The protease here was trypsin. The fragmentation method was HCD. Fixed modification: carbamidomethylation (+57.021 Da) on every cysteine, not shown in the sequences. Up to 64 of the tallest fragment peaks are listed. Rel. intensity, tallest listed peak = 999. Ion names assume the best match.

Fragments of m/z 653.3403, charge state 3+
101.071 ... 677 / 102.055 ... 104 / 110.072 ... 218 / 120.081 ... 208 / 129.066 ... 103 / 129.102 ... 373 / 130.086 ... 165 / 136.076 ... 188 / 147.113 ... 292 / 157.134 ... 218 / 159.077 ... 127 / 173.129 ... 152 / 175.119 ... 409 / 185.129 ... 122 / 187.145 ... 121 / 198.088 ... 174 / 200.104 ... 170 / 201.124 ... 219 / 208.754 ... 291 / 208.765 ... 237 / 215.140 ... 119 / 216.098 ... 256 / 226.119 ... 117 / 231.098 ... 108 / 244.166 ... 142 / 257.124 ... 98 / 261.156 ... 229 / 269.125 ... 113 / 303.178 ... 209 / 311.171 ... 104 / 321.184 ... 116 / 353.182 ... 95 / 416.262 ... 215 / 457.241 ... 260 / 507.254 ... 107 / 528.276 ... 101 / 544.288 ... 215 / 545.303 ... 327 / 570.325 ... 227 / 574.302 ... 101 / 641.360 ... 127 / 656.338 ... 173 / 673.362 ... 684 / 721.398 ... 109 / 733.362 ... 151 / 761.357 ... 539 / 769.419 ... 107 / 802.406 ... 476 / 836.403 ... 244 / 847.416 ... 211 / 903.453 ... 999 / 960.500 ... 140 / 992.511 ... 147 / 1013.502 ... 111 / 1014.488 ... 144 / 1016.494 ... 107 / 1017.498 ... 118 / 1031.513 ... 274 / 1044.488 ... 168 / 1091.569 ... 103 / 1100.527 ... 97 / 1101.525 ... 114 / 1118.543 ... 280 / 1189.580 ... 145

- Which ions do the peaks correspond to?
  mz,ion
175.119,y1 +R
303.178,y2 +Q
416.262,y3 +L
545.303,y4 +E
673.362,y5 +Q
802.406,y6 +E
903.453,y7 +T
1031.513,y8 +Q
1118.543,y9 +S
1189.580,y10 +A
201.124,b2 +LS
457.241,b4 +QQ
570.325,b5 +L
641.360,b6 +A
769.419,b7 +Q
528.276,y4-NH3
656.338,y5-NH3
1013.502,y8-H2O
1014.488,y8-NH3
507.254,y8-H2O++
1100.527,y9-H2O
1101.525,y9-NH3
311.171,b3-H2O
173.129,a2
157.134,LA-CO internal
159.077,AS internal
185.129,LA internal
198.088,SQ-H2O internal
200.104,AQ internal
216.098,SQ internal
231.098,TE internal
257.124,QQ internal
101.071,imm. Q
102.055,imm. E

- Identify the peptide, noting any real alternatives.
  LSQQLAQASQTEQELQR
Conf.: 99%
Other contenders: none found

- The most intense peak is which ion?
  m/z 903.453, ion y7, the last 7 residues (TEQELQR), charge 1+.

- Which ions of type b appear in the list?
  b2, b4, b5, b6 and b7.

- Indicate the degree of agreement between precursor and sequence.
  Calculation gives m/z 653.3361, hence an error of +6.4 ppm.

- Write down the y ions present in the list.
  y1, y2, y3, y4, y5, y6, y7, y8, y9 and y10.